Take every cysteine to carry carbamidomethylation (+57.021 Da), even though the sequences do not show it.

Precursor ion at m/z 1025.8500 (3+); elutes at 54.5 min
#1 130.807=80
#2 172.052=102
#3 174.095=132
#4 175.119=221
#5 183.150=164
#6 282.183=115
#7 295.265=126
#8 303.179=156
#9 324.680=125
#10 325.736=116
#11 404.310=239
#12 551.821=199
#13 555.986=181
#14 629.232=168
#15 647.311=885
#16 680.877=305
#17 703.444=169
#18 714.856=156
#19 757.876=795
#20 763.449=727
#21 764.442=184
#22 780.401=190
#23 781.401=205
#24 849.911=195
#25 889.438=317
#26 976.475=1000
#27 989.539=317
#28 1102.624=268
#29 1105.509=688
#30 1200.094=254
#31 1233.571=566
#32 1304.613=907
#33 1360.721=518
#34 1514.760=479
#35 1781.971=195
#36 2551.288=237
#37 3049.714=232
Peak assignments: y8 at 976.475, y11 at 1304.613, y5 at 647.311, y13(2+) at 757.876, y9 at 1105.509, y10 at 1233.571, y13 at 1514.760, y7 at 889.438, y1 at 175.119, y2 at 303.179, PIA internal at 282.183
Match: [Acetyl]-APLRPEVPEIQECPIAQESLESQEQR, 0.90
Mods: acetylation on the N-terminus; Elemental formula: C130H211N37O47S; Calculated mass: 3074.4979 Da; Matched intensity: 51%; From protein: Gem-associated protein 7 (GEMIN7, Q9H840); Position in protein: 32-57; Species: Homo sapiens; Observed mass: 3074.528 Da; Residues whose order the peaks leave open: A1-C13, P14-I15, L20-E21, S22-E24

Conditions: The analysed material came from Homo sapiens. Proteolysis was carried out with trypsin. Peptide fragmentation: HCD.